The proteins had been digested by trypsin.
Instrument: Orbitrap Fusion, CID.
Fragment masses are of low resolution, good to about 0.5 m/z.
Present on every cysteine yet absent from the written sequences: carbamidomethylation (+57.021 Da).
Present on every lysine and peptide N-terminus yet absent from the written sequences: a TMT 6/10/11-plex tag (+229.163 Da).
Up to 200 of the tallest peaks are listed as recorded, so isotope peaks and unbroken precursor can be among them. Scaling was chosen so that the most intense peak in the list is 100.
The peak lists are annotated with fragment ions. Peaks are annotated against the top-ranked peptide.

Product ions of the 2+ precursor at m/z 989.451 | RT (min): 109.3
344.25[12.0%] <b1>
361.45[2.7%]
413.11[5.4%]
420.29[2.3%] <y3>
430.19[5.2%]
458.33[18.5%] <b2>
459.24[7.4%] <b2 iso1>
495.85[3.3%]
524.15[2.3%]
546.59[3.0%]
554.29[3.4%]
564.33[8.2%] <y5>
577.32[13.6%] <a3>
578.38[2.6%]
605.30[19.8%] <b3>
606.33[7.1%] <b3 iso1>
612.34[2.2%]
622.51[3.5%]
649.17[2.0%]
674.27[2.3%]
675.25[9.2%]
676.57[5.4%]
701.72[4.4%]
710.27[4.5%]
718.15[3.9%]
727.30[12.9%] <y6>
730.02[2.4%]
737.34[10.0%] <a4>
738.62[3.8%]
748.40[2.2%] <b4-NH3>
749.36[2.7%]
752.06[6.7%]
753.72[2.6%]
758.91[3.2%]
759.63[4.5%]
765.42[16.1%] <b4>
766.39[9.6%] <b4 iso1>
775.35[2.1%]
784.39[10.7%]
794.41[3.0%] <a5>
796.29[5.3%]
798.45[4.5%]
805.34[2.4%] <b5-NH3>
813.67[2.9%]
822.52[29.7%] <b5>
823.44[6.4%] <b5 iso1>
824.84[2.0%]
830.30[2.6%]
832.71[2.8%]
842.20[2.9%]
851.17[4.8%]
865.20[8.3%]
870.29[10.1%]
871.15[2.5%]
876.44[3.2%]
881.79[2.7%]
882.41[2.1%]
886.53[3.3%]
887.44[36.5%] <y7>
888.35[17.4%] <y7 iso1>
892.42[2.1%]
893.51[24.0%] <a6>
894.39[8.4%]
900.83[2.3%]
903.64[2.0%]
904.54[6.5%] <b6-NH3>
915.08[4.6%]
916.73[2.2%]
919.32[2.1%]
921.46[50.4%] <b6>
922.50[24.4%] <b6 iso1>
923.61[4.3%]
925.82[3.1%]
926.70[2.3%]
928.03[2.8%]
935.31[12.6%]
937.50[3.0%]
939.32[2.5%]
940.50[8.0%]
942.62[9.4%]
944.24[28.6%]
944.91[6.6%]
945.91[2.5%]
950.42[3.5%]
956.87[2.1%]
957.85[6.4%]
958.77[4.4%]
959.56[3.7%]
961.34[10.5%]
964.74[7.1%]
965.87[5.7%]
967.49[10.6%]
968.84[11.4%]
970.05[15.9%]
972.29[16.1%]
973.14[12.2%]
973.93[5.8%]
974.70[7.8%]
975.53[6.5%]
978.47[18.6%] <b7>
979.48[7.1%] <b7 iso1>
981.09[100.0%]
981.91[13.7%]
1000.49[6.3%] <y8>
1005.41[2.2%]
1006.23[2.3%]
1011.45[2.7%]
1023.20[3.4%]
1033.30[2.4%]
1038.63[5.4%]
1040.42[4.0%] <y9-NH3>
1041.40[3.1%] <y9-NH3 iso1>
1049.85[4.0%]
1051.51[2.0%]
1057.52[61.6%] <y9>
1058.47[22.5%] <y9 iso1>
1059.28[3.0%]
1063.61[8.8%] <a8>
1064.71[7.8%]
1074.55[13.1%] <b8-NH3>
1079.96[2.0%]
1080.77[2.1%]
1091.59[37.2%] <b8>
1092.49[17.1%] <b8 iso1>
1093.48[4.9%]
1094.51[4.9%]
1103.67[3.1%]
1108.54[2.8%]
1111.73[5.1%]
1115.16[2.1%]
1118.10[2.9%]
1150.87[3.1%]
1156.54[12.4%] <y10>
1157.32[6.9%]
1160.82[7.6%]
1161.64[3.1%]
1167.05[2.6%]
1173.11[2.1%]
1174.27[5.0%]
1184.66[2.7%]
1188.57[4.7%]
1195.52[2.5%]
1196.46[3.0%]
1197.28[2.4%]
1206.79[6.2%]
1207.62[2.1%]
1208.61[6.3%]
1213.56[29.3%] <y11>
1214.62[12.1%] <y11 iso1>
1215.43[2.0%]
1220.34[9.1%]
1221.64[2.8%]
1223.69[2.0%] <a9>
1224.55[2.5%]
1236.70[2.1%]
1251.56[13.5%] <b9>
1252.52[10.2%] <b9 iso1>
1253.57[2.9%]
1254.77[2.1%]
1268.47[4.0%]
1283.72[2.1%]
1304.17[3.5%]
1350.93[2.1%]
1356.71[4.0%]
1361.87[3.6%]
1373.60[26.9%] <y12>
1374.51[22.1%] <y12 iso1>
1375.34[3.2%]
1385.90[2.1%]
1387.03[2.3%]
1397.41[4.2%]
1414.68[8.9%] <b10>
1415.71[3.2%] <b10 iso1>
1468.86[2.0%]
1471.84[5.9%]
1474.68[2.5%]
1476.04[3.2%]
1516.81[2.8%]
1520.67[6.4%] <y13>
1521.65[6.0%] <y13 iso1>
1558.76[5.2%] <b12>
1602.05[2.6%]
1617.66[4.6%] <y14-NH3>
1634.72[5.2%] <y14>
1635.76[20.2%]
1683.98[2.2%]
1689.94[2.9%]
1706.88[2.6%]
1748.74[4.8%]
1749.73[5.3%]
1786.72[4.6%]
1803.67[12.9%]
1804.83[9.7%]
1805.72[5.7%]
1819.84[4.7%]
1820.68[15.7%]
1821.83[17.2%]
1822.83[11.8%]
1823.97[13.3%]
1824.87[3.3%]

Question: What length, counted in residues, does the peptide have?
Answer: Number of residues: 15.

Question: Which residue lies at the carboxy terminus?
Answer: Arginine, symbol R.

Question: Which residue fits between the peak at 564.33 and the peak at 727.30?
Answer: A gap of 162.97 fits tyrosine (Y), residue mass 163.06.

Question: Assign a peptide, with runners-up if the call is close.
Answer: {"NNFCGVGICYGSMNR": 0.99}

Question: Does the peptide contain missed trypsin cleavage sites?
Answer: No, none.